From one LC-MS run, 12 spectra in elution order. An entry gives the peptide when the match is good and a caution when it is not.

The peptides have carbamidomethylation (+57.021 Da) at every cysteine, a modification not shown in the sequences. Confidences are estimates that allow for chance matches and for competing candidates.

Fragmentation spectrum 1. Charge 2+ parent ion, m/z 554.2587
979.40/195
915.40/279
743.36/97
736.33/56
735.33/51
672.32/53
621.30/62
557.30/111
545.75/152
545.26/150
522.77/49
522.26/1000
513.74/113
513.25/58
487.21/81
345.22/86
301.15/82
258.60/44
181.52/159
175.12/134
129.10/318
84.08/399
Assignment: KGDADM[Oxidation]EAVR, 0.99
Modified residues: oxidation on M6
Calculated monoisotopic mass: 1106.5026 Da
Precursor mass error: +0.2 ppm
Explained intensity: 67%
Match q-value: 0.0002
Taxon: Pisum sativum
Fragment assignments:
ion	m/z
y1 +R	175.12
y3 +AV	345.22
y5 +M[Oxidation]E	621.30
y6 +D	736.33
y9 +GDA	979.40
b3 +KGD	301.15
b5 +AD	487.21
y5-CH4SO	557.30
y6-CH4SO	672.32
y7-CH4SO	743.36
p-CH4SO(2+)	522.26
p-NH3(2+)	545.75
imm. K-NH3	84.08

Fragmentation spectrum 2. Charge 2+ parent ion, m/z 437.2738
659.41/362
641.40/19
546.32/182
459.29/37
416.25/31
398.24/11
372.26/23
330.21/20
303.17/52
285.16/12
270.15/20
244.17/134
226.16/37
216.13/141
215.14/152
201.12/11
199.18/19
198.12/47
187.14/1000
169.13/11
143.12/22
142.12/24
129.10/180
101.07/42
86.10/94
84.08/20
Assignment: TIISSKPK, 0.99
Modified residues: none
Calculated monoisotopic mass: 872.5331 Da
Precursor mass error: -0.1 ppm
Explained intensity: 94%
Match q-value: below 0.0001
Taxon: Pisum sativum
Fragment assignments:
ion	m/z
y2 +PK	244.17
y3 +K	372.26
y4 +S	459.29
y5 +S	546.32
y6 +I	659.41
y6(2+)	330.21
b2 +TI	215.14
y1-H2O	129.10
y2-H2O	226.16
y6-H2O	641.40
a2	187.14
internal-SK-H2O	198.12
internal-IS	201.12
internal-SK	216.13
internal-SSK-H2O	285.16
internal-SSK	303.17
internal-ISSK	416.25
imm. K-NH3	84.08
imm. L/I	86.10

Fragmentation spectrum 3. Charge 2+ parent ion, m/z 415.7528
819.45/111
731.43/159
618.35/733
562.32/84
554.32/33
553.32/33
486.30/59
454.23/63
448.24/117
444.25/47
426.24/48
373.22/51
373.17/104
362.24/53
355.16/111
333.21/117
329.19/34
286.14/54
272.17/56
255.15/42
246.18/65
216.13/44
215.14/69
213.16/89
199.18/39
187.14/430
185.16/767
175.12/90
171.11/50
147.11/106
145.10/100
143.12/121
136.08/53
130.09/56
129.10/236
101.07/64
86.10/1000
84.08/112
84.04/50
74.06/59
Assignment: VIGIDSVK, 0.99
Modified residues: none
Calculated monoisotopic mass: 829.4909 Da
Precursor mass error: +0.2 ppm
Explained intensity: 68%
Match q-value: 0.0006
Taxon: Pisum sativum
Fragment assignments:
ion	m/z
y1 +K	147.11
y2 +V	246.18
y3 +S	333.21
y4 +D	448.24
y6 +GI	618.35
y7 +I	731.43
b2 +VI	213.16
y1-H2O	129.10
y1-NH3	130.09
a2	185.16
internal-IG-CO	143.12
internal-IG	171.11
internal-GID	286.14
internal-GIDS	373.17
imm. K-NH3	84.08
imm. L/I	86.10

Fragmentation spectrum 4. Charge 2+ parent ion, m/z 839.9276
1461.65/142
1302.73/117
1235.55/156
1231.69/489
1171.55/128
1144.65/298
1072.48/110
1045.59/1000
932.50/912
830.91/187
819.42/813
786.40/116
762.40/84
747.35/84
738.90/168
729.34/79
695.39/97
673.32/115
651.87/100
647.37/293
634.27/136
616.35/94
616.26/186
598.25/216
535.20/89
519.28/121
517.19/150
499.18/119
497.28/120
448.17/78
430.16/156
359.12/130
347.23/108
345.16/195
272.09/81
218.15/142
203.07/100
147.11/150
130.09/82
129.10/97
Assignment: SDSSASVIIGDKGDSIK, 0.99
Modified residues: none
Calculated monoisotopic mass: 1677.8421 Da
Precursor mass error: -0.9 ppm
Explained intensity: 78%
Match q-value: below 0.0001
Taxon: Pisum sativum
Fragment assignments:
ion	m/z
y1 +K	147.11
y3 +SI	347.23
y5 +GD	519.28
y6 +K	647.37
y7 +D	762.40
y8 +G	819.42
y9 +I	932.50
y10 +I	1045.59
y11 +V	1144.65
y12 +S	1231.69
y12(2+)	616.35
y13 +A	1302.73
y13(2+)	651.87
y14(2+) +S	695.39
y15(2+) +S	738.90
b2 +SD	203.07
b5 +SSA	448.17
b6 +S	535.20
b7 +V	634.27
b8 +I	747.35
y1-H2O	129.10
y1-NH3	130.09
b3-H2O	272.09
b4-H2O	359.12
b5-H2O	430.16
b6-H2O	517.19
b7-H2O	616.26
b8-H2O	729.34

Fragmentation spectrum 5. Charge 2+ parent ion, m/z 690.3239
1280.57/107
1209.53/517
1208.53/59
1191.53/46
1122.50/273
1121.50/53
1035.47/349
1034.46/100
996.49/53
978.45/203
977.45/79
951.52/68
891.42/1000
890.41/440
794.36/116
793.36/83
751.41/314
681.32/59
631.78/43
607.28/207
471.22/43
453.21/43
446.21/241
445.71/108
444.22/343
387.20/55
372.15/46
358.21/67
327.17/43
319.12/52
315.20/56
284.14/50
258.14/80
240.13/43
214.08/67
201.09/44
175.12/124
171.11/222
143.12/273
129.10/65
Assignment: VASSGSPWYGPDR at M+1, 0.90
Modified residues: none
Calculated monoisotopic mass: 1377.6313 Da
Explained intensity: 83%
Fragment assignments:
ion	m/z
y1 +R	175.12
y3 +PD	387.20
y4 +G	444.22
y5 +Y	607.28
y6 +W	793.36
y7 +P	890.41
y7(2+)	445.71
y8 +S	977.45
y9 +G	1034.46
y10 +S	1121.50
y11 +S	1208.53
b2 +VA	171.11
b3 +S	258.14
b3-H2O	240.13
b4-H2O	327.17
b6-H2O	471.22
a2	143.12
internal-PW	284.14
internal-SSGS	319.12
y7(2+) isotope	446.21
y6 isotope	794.36
y7 isotope	891.42
y8 isotope	978.45
y9 isotope	1035.47
y10 isotope	1122.50
y11 isotope	1209.53

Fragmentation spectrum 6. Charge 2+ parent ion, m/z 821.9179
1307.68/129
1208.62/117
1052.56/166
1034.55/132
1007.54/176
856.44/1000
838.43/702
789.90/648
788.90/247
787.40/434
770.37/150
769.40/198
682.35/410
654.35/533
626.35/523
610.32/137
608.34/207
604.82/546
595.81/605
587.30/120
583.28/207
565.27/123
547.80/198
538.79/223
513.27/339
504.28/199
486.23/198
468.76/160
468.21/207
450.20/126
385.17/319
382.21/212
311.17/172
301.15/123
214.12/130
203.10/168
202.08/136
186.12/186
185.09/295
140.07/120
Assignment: ETPSAEKIPVNASNVS, 0.60; or other, 0.40
Fragment assignments:
ion	m/z
y8	787.40
b8	856.44
b10 +PV	1052.56
b15(2+)	769.40
y3-H2O	301.15
y8-NH3	770.37
b5-H2O	468.21
b8-H2O	838.43
b10-H2O	1034.55
b12-H2O(2+)	610.32
a2	203.10
internal-PVN	311.17
internal-PVNA	382.21
internal-PSAE	385.17
internal-PSAEK	513.27
internal-PVNASN	583.28
internal-PSAEKI	626.35

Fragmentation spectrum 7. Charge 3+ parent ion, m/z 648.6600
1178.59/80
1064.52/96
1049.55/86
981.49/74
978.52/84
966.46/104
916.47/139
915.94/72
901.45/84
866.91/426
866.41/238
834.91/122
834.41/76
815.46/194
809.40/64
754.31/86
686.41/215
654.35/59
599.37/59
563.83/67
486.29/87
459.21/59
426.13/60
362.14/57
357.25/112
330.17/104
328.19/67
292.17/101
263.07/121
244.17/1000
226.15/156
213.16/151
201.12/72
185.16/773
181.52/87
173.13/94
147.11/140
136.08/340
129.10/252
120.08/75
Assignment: LVDM[Oxidation]YKEAYESIEIPK, 0.99
Modified residues: oxidation on M4
Calculated monoisotopic mass: 1942.9598 Da
Precursor mass error: -0.8 ppm
Explained intensity: 87%
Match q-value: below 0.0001
Taxon: Pisum sativum
Fragment assignments:
ion	m/z
y1 +K	147.11
y2 +P	244.17
y3 +I	357.25
y4 +E	486.29
y5 +I	599.37
y6 +S	686.41
y7 +E	815.46
y8 +Y	978.52
y9 +A	1049.55
y10 +E	1178.59
y14(2+)	866.41
y15(2+) +V	915.94
b2 +LV	213.16
b3 +D	328.19
b8	966.46
y1-H2O	129.10
y2-H2O	226.15
y14-CH4SO(2+)	834.41
a2	185.16
internal-SI-CO	173.13
internal-SI	201.12
internal-DM[Oxidation]	263.07
internal-YK	292.17
internal-ESI	330.17
internal-VDM[Oxidation]	362.14
internal-DM[Oxidation]Y	426.13
internal-ESIE	459.21
imm. Y	136.08
y14-CH4SO(2+) isotope	834.91
y14(2+) isotope	866.91

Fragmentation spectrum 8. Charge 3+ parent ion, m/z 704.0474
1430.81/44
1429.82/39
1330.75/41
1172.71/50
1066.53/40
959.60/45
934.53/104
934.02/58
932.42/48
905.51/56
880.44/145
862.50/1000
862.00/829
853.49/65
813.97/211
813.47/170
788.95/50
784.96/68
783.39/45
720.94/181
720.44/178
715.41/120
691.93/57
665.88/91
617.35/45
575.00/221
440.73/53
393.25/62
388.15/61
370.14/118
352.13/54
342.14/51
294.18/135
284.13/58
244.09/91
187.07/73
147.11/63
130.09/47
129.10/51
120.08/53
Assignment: GGEGSPGEGPLNVTRPLVVFK, 0.99
Modified residues: none
Calculated monoisotopic mass: 2109.1219 Da
Precursor mass error: -0.7 ppm
Explained intensity: 78%
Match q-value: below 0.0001
Taxon: Pisum sativum
Fragment assignments:
ion	m/z
y1 +K	147.11
y2 +F	294.18
y3 +V	393.25
y8	959.60
y10 +NV	1172.71
y12(2+) +PL	691.93
y13(2+) +G	720.44
y14(2+) +E	784.96
y15(2+) +G	813.47
y16(2+) +P	862.00
y17(2+) +S	905.51
y18(2+) +G	934.02
b3 +GGE	244.09
b5 +GS	388.15
y1-H2O	129.10
y1-NH3	130.09
y16-NH3(2+)	853.49
b5-H2O	370.14
internal-GE	187.07
internal-PGE	284.13
imm. F	120.08
y13(2+) isotope	720.94
y15(2+) isotope	813.97
y16(2+) isotope	862.50
y18(2+) isotope	934.53

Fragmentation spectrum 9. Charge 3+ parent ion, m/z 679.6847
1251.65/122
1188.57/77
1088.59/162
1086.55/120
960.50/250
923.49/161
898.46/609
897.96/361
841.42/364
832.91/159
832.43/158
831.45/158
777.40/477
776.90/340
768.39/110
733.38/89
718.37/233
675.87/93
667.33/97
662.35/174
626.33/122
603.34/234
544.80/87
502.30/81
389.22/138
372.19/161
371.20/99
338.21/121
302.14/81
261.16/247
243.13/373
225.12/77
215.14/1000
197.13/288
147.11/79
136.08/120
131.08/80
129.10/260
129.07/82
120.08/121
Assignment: EILESDVYKELDTIQNK, 0.99
Modified residues: none
Calculated monoisotopic mass: 2036.0314 Da
Precursor mass error: +0.4 ppm
Explained intensity: 85%
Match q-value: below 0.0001
Taxon: Pisum sativum
Fragment assignments:
ion	m/z
y1 +K	147.11
y2 +N	261.16
y2(2+)	131.08
y3 +Q	389.22
y4 +I	502.30
y5 +T	603.34
y6 +D	718.37
y7 +L	831.45
y8 +E	960.50
y9 +K	1088.59
y9(2+)	544.80
y10 +Y	1251.65
y10(2+)	626.33
y11(2+) +V	675.87
y12(2+) +D	733.38
y13(2+) +S	776.90
y14(2+) +E	841.42
y15(2+) +L	897.96
b2 +EI	243.13
b13(2+)	768.39
y1-H2O	129.10
y3-H2O	371.20
y3-NH3	372.19
y14-NH3(2+)	832.91
b2-H2O	225.12
b3-H2O	338.21
b10-H2O	1188.57
a2	215.14
internal-SDV	302.14
imm. Y	136.08
y13(2+) isotope	777.40
y15(2+) isotope	898.46

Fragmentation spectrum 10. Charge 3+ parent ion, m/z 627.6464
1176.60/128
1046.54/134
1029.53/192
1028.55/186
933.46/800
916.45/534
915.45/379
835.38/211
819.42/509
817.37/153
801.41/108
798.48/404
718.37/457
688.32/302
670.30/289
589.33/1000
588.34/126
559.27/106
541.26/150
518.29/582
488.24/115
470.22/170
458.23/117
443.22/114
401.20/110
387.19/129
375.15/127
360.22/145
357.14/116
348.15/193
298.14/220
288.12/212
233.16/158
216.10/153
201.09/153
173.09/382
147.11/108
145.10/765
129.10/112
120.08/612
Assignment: TADSLAEFINTEAGTNVK, 0.99
Modified residues: none
Calculated monoisotopic mass: 1879.9163 Da
Precursor mass error: +0.5 ppm
Explained intensity: 83%
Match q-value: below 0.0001
Taxon: Pisum sativum
Fragment assignments:
ion	m/z
y1 +K	147.11
y3 +NV	360.22
y5 +GT	518.29
y6 +A	589.33
y7 +E	718.37
y8 +T	819.42
y9 +N	933.46
y10 +I	1046.54
b2 +TA	173.09
b3 +D	288.12
b4 +S	375.15
b5 +L	488.24
b6 +A	559.27
b7 +E	688.32
b8 +F	835.38
y1-H2O	129.10
y8-H2O	801.41
y9-H2O	915.45
y9-H2O(2+)	458.23
y10-NH3	1029.53
b4-H2O	357.14
b5-H2O	470.22
b6-H2O	541.26
b7-H2O	670.30
b8-H2O	817.37
a2	145.10
internal-AE	201.09
internal-NT	216.10
internal-AEF	348.15
internal-ADSL	387.19
internal-SLAE	401.20
imm. F	120.08

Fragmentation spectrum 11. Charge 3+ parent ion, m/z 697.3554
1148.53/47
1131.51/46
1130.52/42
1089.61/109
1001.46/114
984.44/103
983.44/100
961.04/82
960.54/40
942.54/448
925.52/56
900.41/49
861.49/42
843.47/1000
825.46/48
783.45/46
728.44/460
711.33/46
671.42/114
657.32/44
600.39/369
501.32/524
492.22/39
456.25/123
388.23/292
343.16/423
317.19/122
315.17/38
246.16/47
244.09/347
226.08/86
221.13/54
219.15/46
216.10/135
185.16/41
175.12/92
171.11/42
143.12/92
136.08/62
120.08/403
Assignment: NEVLSNAGDTFVDGAVIAAAR, 0.99
Modified residues: none
Calculated monoisotopic mass: 2089.0440 Da
Precursor mass error: +0.2 ppm
Explained intensity: 92%
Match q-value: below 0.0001
Taxon: Pisum sativum
Fragment assignments:
ion	m/z
y1 +R	175.12
y2 +A	246.16
y3 +A	317.19
y4 +A	388.23
y5 +I	501.32
y6 +V	600.39
y7 +A	671.42
y8 +G	728.44
y9 +D	843.47
y10 +V	942.54
y11 +F	1089.61
b2 +NE	244.09
b3 +V	343.16
b4 +L	456.25
b6 +SN	657.32
b9 +AGD	900.41
b10 +T	1001.46
b11 +F	1148.53
y9-H2O	825.46
b2-H2O	226.08
b7-NH3	711.33
b10-H2O	983.44
b11-H2O	1130.52
a2	216.10
a3	315.17
internal-AV-CO	143.12
internal-AV	171.11
imm. F	120.08
b10-H2O isotope	984.44
b11-H2O isotope	1131.51

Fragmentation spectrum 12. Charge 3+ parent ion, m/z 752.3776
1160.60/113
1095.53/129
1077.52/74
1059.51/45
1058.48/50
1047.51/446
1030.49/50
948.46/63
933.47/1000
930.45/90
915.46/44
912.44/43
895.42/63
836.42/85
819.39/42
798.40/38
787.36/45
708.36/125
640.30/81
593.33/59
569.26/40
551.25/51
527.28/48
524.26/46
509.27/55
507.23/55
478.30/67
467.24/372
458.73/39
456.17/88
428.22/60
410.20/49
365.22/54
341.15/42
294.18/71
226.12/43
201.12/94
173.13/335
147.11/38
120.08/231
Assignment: SLTGSVTTSNFLNPQDDLAFK, 0.99
Modified residues: none
Calculated monoisotopic mass: 2254.1117 Da
Precursor mass error: -0.3 ppm
Explained intensity: 89%
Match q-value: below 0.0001
Fragment assignments:
ion	m/z
y1 +K	147.11
y2 +F	294.18
y3 +A	365.22
y4 +L	478.30
y5 +D	593.33
y6 +D	708.36
y7 +Q	836.42
y8 +P	933.47
y8(2+)	467.24
y9 +N	1047.51
y9(2+)	524.26
y10 +L	1160.60
b2 +SL	201.12
b10	948.46
b11 +F	1095.53
y7-NH3	819.39
y8-H2O	915.46
y8-NH3(2+)	458.73
y9-NH3	1030.49
b5-H2O	428.22
b6-H2O	527.28
b10-H2O	930.45
b11-H2O	1077.52
a2	173.13
internal-PQ	226.12
internal-PQD	341.15
internal-PQDD	456.17
internal-PQDDL	569.26
internal-PQDDLA	640.30
imm. F	120.08

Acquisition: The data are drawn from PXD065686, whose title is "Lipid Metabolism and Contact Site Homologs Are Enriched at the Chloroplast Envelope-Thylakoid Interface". Organism(s): Lathyrus oleraceus. The study asks how lipids move from the chloroplast envelope to the thylakoid membrane, testing for direct membrane contacts. Pea chloroplast membranes were split into inner envelope and thylakoid fractions and then separated on continuous sucrose gradients. Serial gradient fractions were profiled by proteomics to find proteins enriched in an intermediate-density membrane population. Pea chloroplasts were lysed, and membranes were separated on discontinuous then continuous sucrose gradients. Fractions were TCA-precipitated, gel-loaded and digested in-gel with trypsin. Peptides were run by nano-LC-MS/MS on a CSH C18 column with an Orbitrap Eclipse and searched with Mascot. Sample details: material: chloroplast membrane fraction; extract: sucrose gradient membrane fraction, in-gel tryptic digest. The sample was digested using trypsin. The measurements were made on Orbitrap Eclipse.